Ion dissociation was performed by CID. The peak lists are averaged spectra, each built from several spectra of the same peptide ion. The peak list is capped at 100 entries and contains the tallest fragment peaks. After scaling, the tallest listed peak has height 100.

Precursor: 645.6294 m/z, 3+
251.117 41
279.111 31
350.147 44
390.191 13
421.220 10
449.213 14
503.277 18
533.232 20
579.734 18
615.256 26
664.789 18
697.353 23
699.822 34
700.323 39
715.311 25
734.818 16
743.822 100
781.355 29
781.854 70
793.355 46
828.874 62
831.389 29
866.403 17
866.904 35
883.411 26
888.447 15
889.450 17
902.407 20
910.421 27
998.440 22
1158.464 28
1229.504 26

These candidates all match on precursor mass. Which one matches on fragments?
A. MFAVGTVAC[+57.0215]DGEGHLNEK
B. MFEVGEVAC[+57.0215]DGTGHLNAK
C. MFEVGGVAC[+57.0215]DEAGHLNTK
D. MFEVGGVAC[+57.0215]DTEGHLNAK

Answer A: MFAVGTVAC[+57.0215]DGEGHLNEK. Looking at matched b and y ions, we get 18 for A, 3 for B, 3 for C and 3 for D.

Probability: 99%
Annotated peaks:
mz,ion
390.191,y3
503.277,y4
697.353,y6
883.411,y8
998.440,y9
1158.464,y10
579.734,y10++
1229.504,y11
615.256,y11++
664.789,y12++
715.311,y13++
743.822,y14++
793.355,y15++
828.874,y16++
902.407,y17++
279.111,b2
350.147,b3
449.213,b4
734.818,y14-H2O++
251.117,a2
421.220,a4